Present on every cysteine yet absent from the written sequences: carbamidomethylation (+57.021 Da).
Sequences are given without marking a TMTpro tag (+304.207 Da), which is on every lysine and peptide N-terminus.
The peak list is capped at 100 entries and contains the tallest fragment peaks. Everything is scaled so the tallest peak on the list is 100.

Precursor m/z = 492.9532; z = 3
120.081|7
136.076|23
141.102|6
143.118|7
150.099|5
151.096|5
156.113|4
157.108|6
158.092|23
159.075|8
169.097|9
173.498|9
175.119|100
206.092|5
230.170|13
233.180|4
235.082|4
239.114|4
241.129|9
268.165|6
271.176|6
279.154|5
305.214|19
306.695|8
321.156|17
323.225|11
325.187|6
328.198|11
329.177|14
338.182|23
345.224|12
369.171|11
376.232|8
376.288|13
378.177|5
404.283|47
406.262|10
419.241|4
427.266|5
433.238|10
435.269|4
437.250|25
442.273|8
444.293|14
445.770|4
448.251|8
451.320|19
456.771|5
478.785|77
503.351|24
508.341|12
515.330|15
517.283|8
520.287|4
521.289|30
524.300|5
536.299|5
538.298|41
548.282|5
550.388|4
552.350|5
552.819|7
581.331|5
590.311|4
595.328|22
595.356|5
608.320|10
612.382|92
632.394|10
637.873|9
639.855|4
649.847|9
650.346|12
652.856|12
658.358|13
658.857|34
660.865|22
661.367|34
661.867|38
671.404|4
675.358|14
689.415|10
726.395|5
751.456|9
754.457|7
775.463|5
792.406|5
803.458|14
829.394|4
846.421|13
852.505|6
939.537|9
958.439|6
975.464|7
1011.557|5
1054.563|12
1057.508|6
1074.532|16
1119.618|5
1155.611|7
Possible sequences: {"TDSTRPAVGLR": "high, 99%"}
Formula: C56[13C]7H110N18[15N]2O20; Precursor error: -0.2 ppm; Cleavages seen: 9 of 10; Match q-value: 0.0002; Protein: Bridge-like lipid transfer protein family member 3A (Bltp3a, A0A8I5ZTR4); Precursor neutral mass: 1475.838 Da
Fragment matches:
- y1+, 175.119
- y6+, 612.382
- y9++, 478.785
- b2+, 521.289
- y1-NH3+, 158.092
- b9++, 595.328
- tag ion, 305.214
- y5+, 515.330
- y4+, 444.293
- y3+, 345.224
- y10-NH3+, 1054.563
- y3-NH3+, 328.198
- b3+, 608.320
- b1+, 406.262
- b5++, 433.238
- y9-NH3+, 939.537
- y7-NH3+, 751.456
- y7-NH3++, 376.232
- b7++, 517.283
- y6++, 306.695
- y2-NH3+, 271.176
- int PAV, 268.165
- int PAVG, 325.187
- y1-H2O+, 157.108
- y8-NH3+, 852.505
- y10++, 536.299
- y4-NH3+, 427.266
- y6-NH3+, 595.356
- b3-H2O+, 590.311
- y8++, 435.269
Another precursor seems to contribute: VVEGNHTVYR, 3+, precursor 493.27. Ions: y2+ 338.182, y3+ 437.250, b2+ 503.351, y4+ 538.298, b3+ 632.394, y5+ 675.358, b4+ 689.415, b5+ 803.458, y7+ 846.421, y8+ 975.464, y9+ 1074.532

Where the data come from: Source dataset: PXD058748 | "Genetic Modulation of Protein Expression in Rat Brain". This sample is of Rattus norvegicus origin. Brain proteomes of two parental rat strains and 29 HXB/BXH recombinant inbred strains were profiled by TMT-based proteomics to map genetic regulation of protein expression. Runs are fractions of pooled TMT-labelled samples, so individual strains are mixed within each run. Experimental condition: material: whole brain. Enzyme: trypsin. The mass spectrometer used was Orbitrap Fusion, with HCD as the fragmentation method.